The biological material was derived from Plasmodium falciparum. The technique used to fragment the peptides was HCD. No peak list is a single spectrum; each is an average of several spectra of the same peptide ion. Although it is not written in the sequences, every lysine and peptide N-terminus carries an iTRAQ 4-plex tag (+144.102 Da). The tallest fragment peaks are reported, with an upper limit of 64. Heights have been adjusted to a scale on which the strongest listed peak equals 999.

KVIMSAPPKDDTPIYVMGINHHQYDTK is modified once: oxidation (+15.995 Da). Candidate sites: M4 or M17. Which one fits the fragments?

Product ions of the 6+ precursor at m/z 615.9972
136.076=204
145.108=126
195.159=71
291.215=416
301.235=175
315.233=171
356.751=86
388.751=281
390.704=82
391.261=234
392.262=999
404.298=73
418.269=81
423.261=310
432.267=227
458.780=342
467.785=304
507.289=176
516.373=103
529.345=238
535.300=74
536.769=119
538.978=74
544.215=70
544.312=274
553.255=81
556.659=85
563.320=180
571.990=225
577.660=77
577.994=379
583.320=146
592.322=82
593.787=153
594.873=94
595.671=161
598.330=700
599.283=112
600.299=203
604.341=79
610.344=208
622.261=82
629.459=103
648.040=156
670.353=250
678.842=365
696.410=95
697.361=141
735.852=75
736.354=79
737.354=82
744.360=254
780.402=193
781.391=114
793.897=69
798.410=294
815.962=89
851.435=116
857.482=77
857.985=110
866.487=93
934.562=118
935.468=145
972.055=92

M4 is the site: KVIM[+15.9949]SAPPKDDTPIYVMGINHHQYDTK. Judged by b4++ at 388.751, b6++ at 467.785 and b12+++ at 577.994, the fit is to M4 and not to M17.

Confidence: confident, 99%
Interpreted peaks: y2 at 392.262 | y1 at 291.215 | b12+++ at 577.994 | y10++ at 678.842 | b6-H2O++ at 458.780 | b5-H2O++ at 423.261 | b6++ at 467.785 | y5 at 798.410 | b4++ at 388.751 | b11+++ at 544.312 | y11++ at 744.360 | y4 at 670.353 | b5++ at 432.267 | b13+++ at 610.344 | immonium Y at 136.076 | y5-H2O at 780.402 | y3 at 507.289 | b3++ at 315.233 | b14+++ at 648.040 | y8++ at 593.787 | y6 at 935.468 | PPKDD internal at 697.361 | intact tag at 145.108 | y7++ at 536.769 | b6 at 934.562 | y5-NH3 at 781.391 | b12-H2O++ isotope at 857.985 | b2 at 516.373 | b3 at 629.459 | b12++ at 866.487 | b11++ at 815.962 | y5-H2O++ at 390.704 | y11-NH3++ isotope at 736.354 | b12-H2O++ at 857.482 | y11-NH3++ at 735.852 | HQYD internal at 544.215 | y12++ at 793.897